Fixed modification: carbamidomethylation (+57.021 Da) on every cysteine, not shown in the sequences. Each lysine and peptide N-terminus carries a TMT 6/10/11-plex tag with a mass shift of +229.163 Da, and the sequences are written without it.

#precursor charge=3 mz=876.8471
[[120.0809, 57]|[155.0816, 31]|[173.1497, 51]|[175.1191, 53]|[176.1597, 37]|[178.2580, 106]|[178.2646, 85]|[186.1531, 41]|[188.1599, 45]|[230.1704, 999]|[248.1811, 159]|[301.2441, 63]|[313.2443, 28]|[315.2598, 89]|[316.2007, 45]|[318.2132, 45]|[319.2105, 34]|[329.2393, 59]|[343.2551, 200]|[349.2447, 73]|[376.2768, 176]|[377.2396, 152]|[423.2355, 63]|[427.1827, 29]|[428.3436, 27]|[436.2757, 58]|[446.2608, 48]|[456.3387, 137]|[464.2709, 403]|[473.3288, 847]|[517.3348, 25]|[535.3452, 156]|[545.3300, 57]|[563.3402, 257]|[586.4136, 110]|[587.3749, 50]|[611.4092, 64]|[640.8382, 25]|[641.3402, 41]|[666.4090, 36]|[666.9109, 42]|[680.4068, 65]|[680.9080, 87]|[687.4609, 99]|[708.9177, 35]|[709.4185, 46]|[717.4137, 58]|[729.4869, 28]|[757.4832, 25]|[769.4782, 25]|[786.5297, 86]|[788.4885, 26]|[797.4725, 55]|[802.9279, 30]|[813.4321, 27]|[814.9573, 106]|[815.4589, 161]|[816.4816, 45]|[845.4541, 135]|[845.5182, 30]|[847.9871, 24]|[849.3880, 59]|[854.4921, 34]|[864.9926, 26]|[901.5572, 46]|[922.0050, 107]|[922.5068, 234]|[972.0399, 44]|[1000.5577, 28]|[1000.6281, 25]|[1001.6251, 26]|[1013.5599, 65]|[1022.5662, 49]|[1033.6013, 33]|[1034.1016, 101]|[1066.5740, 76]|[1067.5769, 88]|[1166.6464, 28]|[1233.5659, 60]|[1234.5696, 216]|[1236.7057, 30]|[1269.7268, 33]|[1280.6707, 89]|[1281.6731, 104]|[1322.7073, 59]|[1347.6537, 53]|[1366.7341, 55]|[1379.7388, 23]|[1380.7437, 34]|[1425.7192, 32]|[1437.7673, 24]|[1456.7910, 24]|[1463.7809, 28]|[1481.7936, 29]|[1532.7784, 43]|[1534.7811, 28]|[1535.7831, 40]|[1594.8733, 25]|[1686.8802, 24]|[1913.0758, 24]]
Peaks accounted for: 120.0809 is imm. F, 230.1704 is tag ion, 349.2447 is a1, 376.2768 is y1, 377.2396 is b1, 427.1827 is int(PDVD), 436.2757 is a2, 446.2608 is b2-H2O, 464.2709 is b2, 473.3288 is y2, 535.3452 is a3, 545.3300 is b3-H2O, 563.3402 is b3, 586.4136 is y3, 587.3749 is b7++, 611.4092 is int(PGVK), 680.4068 is b9++, 680.9080 is b9++ M+1, 687.4609 is y4, 708.9177 is b10++, 709.4185 is b10++ M+1, 717.4137 is b5, 786.5297 is y5, 788.4885 is a6, 797.4725 is int(PGVKGE), 814.9573 is b12++, 815.4589 is b12++ M+1, 816.4816 is b6, 901.5572 is y6, 922.0050 is b14++, 922.5068 is b14++ M+1, 1000.6281 is y7, 1001.6251 is y7 M+1, 1033.6013 is y16++, 1269.7268 is y10
Hits: {"FSVPGVKGEGPDVDVTLPK": "99%"}
Mods: only the fixed ones
Monoisotopic mass: 2627.5143 Da
Precursor error: +2.0 ppm
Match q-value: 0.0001
Observed mass: 2627.519 Da
Order taken from the database: P4-G5, G8-E9, P11-D12

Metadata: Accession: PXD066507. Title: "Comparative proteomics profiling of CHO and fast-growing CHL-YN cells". Taxonomy: Cricetulus griseus. Sample conditions: tmt channels: CHO-K1-IgG cells, CHL-YN-IgG cells, lung tissue (triplicates); fraction: 24. Proteins were subjected to digestion with trypsin. Acquisition details: instrument Orbitrap Fusion Lumos, fragmentation HCD.